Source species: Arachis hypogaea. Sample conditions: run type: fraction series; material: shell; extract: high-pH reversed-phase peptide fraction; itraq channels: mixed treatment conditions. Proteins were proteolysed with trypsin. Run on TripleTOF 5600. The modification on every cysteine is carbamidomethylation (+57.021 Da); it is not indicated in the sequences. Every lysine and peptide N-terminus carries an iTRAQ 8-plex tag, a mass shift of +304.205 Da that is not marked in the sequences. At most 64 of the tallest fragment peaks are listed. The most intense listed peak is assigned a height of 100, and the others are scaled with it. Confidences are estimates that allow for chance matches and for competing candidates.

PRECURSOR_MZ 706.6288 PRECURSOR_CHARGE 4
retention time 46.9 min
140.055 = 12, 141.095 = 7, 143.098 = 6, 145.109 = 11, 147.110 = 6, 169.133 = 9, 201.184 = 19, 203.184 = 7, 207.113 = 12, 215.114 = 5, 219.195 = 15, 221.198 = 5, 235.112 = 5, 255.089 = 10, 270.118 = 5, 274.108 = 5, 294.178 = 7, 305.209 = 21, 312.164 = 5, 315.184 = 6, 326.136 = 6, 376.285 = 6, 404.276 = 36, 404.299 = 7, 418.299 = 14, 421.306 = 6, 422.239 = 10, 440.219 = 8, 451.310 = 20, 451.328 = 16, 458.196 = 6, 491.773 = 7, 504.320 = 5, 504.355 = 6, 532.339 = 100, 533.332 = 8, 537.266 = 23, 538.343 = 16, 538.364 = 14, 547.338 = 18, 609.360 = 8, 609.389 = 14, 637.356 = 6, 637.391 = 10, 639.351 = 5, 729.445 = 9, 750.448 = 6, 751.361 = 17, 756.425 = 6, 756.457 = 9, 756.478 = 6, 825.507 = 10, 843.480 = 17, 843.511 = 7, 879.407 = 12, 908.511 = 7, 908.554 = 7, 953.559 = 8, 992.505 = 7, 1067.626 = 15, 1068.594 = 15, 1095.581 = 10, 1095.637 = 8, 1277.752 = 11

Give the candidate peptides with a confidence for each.
VQPPVQDVDQLASEGLSFASK (99%)

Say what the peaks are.
294.178	PPV internal
305.209	whole tag
376.285	a1
404.276	b1
422.239	y5++
451.310	y1
532.339	b2
537.266	PPVQD internal
538.343	y2
609.389	y3
756.457	y4
825.507	b5
843.480	y5
953.559	b6
1068.594	b7

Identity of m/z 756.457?
Peak at m/z 756.457, assigned y4: the last 4 residues (FASK), charge 1+.

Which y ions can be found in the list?
y1, y2, y3, y4 and y5.